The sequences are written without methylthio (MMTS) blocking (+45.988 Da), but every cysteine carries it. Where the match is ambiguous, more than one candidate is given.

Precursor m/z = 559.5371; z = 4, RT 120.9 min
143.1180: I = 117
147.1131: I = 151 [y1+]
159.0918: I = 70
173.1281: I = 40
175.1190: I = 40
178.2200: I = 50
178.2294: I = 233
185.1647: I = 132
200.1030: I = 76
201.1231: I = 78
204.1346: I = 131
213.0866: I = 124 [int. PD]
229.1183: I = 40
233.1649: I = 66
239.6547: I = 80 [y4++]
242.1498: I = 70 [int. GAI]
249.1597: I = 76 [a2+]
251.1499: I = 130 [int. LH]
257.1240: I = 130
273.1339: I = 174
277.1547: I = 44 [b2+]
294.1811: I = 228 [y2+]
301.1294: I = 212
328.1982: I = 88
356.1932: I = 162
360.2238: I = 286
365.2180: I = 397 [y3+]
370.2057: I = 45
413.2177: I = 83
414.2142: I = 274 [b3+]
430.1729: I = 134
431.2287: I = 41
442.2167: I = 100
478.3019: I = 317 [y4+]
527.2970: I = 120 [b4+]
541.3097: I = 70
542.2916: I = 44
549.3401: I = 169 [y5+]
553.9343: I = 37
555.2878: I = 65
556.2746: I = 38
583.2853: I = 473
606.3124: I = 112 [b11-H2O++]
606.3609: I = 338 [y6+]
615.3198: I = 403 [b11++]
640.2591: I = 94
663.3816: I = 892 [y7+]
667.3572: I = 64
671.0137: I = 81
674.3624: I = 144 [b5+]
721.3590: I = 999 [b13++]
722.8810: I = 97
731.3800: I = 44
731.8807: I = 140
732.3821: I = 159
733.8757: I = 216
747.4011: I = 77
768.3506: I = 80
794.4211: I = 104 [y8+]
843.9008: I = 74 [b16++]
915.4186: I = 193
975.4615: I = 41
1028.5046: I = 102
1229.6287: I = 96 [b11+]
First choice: YLHLFKPGEGSPDMGGAIAFK 0.99
Mods: none | Precursor mass error: -0.1 ppm | Backbone bonds with an ion: 13 of 20 | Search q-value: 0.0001 | Species: Mus musculus | Neutral mass: 2234.119 Da | Residues whose order the peaks leave open: Y1-L2, K6-S11, P12-D13

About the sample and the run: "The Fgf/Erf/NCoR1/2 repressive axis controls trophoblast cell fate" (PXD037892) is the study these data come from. In terms of species, the sample is from Mus musculus. Conditions of this sample: strain: TSGFP trophoblast stem cell line; material: trophoblast stem cells; genotype: Tbl1x-3xFlag overexpression; treatment: PD0325901; dose: 3 µM; extract: anti-FLAG co-immunoprecipitation of nuclear extract, on-bead digest; method: Orbitrap Fusion Lumos. The sample was digested using trypsin. Fragmentation used: HCD.